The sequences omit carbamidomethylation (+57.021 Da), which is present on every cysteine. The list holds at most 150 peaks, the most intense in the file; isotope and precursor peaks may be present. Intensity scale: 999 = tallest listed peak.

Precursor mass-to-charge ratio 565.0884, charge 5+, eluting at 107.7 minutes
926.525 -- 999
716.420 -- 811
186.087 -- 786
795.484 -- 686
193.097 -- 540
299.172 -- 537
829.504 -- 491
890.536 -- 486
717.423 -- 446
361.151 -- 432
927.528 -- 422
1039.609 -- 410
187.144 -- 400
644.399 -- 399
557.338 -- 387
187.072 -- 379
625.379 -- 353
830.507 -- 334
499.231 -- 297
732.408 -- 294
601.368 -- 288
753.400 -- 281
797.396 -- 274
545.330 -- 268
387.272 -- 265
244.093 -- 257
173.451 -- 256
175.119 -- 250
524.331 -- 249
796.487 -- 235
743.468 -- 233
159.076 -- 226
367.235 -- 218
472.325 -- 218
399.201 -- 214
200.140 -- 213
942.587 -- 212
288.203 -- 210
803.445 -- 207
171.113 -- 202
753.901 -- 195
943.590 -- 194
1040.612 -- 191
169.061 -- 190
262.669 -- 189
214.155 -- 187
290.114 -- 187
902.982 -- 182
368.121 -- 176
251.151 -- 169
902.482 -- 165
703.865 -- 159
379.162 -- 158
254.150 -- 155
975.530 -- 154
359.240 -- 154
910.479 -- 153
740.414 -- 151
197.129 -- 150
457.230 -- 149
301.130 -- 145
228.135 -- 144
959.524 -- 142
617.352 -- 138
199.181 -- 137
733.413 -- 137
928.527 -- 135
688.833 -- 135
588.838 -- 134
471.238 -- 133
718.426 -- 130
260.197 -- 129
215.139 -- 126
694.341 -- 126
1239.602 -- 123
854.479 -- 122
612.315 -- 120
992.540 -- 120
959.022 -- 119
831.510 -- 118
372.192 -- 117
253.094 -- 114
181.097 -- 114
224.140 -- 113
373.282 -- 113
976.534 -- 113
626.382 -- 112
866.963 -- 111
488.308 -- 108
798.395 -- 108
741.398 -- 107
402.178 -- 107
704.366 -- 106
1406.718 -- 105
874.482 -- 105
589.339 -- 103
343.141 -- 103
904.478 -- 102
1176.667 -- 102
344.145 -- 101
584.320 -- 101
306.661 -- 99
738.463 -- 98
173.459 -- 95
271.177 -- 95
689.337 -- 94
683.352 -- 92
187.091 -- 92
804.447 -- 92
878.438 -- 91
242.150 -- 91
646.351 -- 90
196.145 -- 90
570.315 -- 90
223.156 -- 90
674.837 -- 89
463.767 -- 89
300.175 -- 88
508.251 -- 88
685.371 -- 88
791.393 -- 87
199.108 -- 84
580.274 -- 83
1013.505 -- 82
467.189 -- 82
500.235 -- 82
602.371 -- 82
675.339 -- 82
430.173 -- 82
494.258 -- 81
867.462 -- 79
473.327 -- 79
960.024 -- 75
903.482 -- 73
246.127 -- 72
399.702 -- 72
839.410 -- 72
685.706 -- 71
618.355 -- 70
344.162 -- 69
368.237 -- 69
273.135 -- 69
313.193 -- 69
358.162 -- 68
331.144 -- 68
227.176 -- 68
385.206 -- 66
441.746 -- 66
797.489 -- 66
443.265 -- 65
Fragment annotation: 159.076: a2; 169.061: b2-H2O; 175.119: y1; 187.072: b2; 244.093: b3; 262.669: y4++; 271.177: y2-NH3; 288.203: y2; 299.172: internal-LAN; 300.175: internal-LAN M+1; 313.193: y5++; 368.121: internal-DDH; 387.272: y3; 402.178: internal-TYH; 463.767: y8++; 467.189: internal-VDDH; 499.231: internal-PTYH; 500.235: internal-PTYH M+1; 524.331: y4; 588.838: y10++; 589.339: y10++ M+1; 612.315: internal-PTYHL; 625.379: y5; 626.382: y5 M+1; 646.351: y11++; 683.352: internal-PTYHLA; 685.371: y18+++; 685.706: y18+++ M+1; 703.865: y12++; 704.366: y12++ M+1; 738.463: y6; 753.400: y13++; 753.901: y13++ M+1; 795.484: y7; 796.487: y7 M+1; 797.489: y7 M+2; 866.963: y15++; 867.462: y15++ M+1; 902.482: y16++; 902.982: y16++ M+1; 903.482: y16++ M+2; 926.525: y8; 927.528: y8 M+1; 928.527: y8 M+2; 959.022: y17++; 959.524: y17++ M+1; 960.024: y17++ M+2; 1039.609: y9; 1040.612: y9 M+1; 1176.667: y10; 1406.718: y12
Plausible peptides:
  ADGYPTYHLANIVDDHLMGITHVIR [99%]
Elemental formula: C126H193N35O37S
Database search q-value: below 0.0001
Observed mass: 2820.406 Da
Order taken from the database: A1-D2, Y4-Y7, N11-I12
Likely also present: AVCLNSATAAMELALR, 3+, precursor 564.29. Ions: 171.113: b2; 331.144: b3; 359.240: y3; 472.325: y4; 601.368: y5; 732.408: y6; 803.445: y7; 874.482: y8; 975.530: y9

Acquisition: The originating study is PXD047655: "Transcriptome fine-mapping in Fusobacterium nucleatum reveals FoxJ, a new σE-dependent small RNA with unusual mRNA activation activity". Taxonomy: Fusobacterium nucleatum subsp. nucleatum ATCC 23726. Sample conditions: strain: ATCC 23726; material: cells; genome: NZ_CP028109.1. The digest was prepared with trypsin. For these measurements the instrument was Orbitrap Fusion and fragmentation was done by HCD.